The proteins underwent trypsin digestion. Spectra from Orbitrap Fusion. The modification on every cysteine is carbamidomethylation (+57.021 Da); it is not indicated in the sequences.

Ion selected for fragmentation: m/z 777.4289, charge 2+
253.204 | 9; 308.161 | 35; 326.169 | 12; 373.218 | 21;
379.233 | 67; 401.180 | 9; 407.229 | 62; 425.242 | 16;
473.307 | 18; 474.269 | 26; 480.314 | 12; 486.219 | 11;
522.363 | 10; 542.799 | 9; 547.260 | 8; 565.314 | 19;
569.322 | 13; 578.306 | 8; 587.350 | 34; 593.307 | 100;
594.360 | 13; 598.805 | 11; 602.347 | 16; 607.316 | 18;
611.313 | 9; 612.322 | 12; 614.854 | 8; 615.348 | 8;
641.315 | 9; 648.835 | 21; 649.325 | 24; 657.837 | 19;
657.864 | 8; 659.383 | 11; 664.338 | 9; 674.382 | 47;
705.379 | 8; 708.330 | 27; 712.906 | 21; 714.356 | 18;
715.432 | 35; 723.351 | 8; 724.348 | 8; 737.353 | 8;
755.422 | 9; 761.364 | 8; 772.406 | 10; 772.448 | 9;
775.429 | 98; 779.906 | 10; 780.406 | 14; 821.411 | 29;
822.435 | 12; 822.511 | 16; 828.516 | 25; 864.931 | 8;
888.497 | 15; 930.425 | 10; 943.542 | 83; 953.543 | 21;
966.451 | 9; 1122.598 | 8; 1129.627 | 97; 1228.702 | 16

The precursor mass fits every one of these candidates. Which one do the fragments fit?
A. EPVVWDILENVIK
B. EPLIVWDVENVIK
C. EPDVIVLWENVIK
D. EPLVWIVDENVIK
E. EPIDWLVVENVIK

Candidate A, EPVVWDILENVIK. b and y ions matched: 13 for A, 3 for B, 3 for C, 3 for D and 3 for E.

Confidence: 99%
Ion assignments: 593.307 (b(5)-H2O+); 1129.627 (y(9)+); 943.542 (y(8)+); 407.229 (b(4)-H2O+); 308.161 (b(3)-H2O+); 715.432 (y(6)+); 821.411 (b(7)-H2O+); 708.330 (b(6)-H2O+); 828.516 (y(7)+); 712.906 (y(12)++); 565.314 (y(9)++); 473.307 (y(4)+); 602.347 (y(5)+); 1228.702 (y(10)+); 425.242 (b(4)+); 326.169 (b(3)+); 401.180 (internal-VWD); 611.313 (b(5)+); 614.854 (y(10)++)
Apparently also in the isolation window: IPVIVATQMMETMITSLTPTR (3+, m/z 778.41): 373.218 (y(3)+); 474.269 (y(4)+); 522.363 (b(5)+); 587.350 (y(5)+); 674.382 (y(6)+); 775.429 (y(7)+); 822.511 (b(8)+); 953.543 (b(9)+)